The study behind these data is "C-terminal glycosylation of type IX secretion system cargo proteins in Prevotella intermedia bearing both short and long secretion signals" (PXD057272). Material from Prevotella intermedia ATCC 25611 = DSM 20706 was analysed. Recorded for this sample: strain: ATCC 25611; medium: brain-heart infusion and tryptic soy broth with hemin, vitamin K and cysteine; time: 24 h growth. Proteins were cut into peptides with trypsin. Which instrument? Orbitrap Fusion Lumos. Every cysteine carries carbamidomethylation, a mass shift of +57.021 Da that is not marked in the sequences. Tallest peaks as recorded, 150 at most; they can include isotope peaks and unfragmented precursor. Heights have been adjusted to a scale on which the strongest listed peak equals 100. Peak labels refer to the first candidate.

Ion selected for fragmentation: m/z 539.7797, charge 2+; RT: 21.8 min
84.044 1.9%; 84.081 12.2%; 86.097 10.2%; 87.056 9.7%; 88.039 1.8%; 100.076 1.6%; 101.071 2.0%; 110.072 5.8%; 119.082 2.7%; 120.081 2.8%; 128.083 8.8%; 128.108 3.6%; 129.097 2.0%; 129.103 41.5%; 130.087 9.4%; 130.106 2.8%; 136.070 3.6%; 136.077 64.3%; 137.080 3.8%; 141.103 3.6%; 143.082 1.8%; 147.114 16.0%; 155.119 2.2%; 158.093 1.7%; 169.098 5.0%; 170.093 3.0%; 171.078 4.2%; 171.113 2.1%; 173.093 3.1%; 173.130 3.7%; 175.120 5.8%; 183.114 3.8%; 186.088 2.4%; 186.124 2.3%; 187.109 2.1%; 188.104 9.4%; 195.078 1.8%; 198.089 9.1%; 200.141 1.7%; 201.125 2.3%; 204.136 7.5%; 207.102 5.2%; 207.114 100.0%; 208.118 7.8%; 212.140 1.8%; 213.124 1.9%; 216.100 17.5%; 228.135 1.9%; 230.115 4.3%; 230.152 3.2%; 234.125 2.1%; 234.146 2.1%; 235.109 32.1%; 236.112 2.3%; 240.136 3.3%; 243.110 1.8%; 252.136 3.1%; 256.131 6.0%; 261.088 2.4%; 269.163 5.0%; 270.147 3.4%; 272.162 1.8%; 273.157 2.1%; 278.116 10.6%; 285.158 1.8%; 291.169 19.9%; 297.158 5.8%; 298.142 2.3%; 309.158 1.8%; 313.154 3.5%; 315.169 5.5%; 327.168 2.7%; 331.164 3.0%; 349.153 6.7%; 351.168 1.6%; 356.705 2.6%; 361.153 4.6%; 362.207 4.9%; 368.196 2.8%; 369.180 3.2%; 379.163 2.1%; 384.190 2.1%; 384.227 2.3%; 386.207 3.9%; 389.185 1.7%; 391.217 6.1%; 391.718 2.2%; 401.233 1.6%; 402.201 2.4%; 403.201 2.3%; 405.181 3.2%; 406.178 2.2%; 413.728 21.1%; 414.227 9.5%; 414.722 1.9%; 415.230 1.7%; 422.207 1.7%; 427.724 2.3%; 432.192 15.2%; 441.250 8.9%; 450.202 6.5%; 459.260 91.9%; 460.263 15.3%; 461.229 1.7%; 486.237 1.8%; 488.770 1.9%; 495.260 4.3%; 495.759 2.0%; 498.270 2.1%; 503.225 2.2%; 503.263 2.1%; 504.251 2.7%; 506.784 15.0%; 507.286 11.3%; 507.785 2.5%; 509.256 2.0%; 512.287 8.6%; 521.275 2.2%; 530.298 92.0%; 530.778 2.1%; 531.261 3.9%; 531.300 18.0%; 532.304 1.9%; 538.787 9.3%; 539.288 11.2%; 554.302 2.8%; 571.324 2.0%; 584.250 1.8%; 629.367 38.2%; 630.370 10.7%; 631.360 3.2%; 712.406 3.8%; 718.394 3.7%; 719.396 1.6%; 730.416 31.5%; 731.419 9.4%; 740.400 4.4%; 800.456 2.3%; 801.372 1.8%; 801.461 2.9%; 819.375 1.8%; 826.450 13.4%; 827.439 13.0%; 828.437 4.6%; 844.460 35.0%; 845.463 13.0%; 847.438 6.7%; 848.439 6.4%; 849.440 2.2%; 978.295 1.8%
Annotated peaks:
ion	m/z
y1 +K	147.11
y2 +G	204.14
y3 +S	291.17
y4 +A	362.21
y5 +P	459.26
y6 +A	530.30
y7 +V	629.37
y8 +T	730.42
y9 +N	844.46
b2 +AY	235.11
b3 +N	349.15
b4 +T	450.20
y1-H2O	129.10
y1-NH3	130.09
y2-H2O	186.12
y2-NH3	187.11
y3-H2O	273.16
y5-H2O	441.25
y6-H2O	512.29
y8-H2O	712.41
y8-H2O(2+)	356.71
y9-H2O	826.45
y9-NH3	827.44
y9-H2O(2+)	413.73
y10-H2O(2+)	495.26
b4-H2O	432.19
b5-H2O	531.26
a2	207.11
a4	422.21
prec-H2O(2+)	530.78
int AP-CO	141.10
int AP	169.10
int VA	171.11
int TV-CO	173.13
int TV-H2O	183.11
int NT-CO	188.10
int NT-H2O	198.09
int TV	201.13
int NT	216.10
int APA	240.14
int PAS	256.13
int TVA	272.16
int YN	278.12
int NTV-H2O	297.16
int PASG	313.15
int NTV	315.17
int APAS	327.17
int YNT-H2O	361.15
int YNT	379.16
int NTVA	386.21
K-NH3 immonium	84.08
N immonium	87.06
Y immonium	136.08
y1-H2O M+1	130.11
Y immonium M+1	137.08
a2 M+1	208.12
b2 M+1	236.11
y9-H2O(2+) M+1	414.23
y5 M+1	460.26
y10-H2O(2+) M+1	495.76
y6 M+1	531.30
y6 M+2	532.30
y7 M+1	630.37
y8 M+1	731.42
y9-NH3 M+1	828.44
y9 M+1	845.46
Sequence: AYNTVAPASGK
Posterior probability: 99%
Elemental formula: C47H75N13O16 | Monoisotopic mass: 1077.5455 Da | Cleavages seen: 9 of 10 | Observed mass: 1077.545 Da